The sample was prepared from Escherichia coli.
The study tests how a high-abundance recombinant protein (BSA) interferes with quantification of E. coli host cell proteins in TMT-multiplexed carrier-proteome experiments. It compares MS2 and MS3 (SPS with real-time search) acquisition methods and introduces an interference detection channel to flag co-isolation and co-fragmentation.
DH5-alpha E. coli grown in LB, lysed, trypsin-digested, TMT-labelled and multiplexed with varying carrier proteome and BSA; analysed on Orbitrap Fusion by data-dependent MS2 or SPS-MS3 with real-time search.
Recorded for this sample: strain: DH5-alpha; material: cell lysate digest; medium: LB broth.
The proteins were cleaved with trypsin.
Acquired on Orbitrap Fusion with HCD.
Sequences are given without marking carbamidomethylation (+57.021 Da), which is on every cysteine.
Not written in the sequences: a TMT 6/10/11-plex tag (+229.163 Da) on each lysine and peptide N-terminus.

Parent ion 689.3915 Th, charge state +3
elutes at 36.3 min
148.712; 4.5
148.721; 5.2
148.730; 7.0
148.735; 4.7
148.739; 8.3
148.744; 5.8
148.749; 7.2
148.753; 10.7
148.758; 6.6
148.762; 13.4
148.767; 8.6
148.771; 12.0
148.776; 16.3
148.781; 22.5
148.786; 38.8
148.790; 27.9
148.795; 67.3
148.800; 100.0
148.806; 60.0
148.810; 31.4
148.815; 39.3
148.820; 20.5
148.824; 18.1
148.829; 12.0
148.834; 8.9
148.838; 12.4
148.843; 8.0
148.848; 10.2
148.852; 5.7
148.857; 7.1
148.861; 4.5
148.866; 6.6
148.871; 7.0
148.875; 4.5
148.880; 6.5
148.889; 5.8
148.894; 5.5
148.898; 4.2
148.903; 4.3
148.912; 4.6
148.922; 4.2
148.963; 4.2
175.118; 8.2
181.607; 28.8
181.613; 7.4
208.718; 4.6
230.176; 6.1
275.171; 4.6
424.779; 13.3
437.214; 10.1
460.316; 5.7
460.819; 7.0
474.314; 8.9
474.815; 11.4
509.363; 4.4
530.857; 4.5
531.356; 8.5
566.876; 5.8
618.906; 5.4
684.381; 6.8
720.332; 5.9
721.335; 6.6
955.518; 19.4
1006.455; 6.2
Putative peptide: KFNVLASQPADFDR
P(correct): 0.35
Peak identities:
175.118  y1
424.779  b3^2
437.214  y3
474.314  b4^2
530.857  b5^2
720.332  y6
1006.455  y9